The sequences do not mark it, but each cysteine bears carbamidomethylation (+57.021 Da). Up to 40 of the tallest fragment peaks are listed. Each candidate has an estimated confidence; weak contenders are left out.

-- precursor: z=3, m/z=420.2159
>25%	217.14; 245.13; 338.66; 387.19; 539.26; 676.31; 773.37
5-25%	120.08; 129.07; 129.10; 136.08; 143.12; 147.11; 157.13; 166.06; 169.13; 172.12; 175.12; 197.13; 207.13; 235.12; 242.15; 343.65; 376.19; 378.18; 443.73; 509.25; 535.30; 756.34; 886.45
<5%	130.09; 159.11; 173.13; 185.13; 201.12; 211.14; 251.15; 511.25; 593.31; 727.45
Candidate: GALMLPHYNSR, probability 0.99
Modifications: none | Precursor mass error: -2.3 ppm | Intensity explained: 80% | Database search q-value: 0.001 | Stretches of unproven order: G1-A2, N9-S10
Peak identities:
m/z 129.07: b2
m/z 136.08: immonium Y
m/z 157.13: AL-CO internal
m/z 175.12: y1
m/z 185.13: AL internal
m/z 207.13: PH-CO internal
m/z 211.14: LP internal
m/z 217.14: LM-CO internal
m/z 235.12: PH internal
m/z 242.15: b3
m/z 245.13: LM internal
m/z 338.66: y5^2+
m/z 376.19: y3
m/z 378.18: y6-H2O^2+
m/z 387.19: y6^2+
m/z 443.73: y7^2+
m/z 509.25: y8^2+
m/z 539.26: y4
m/z 676.31: y5
m/z 756.34: y6-NH3
m/z 773.37: y6
m/z 886.45: y7

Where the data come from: Protein cleavage by trypsin. These are HCD spectra acquired on Q Exactive HF.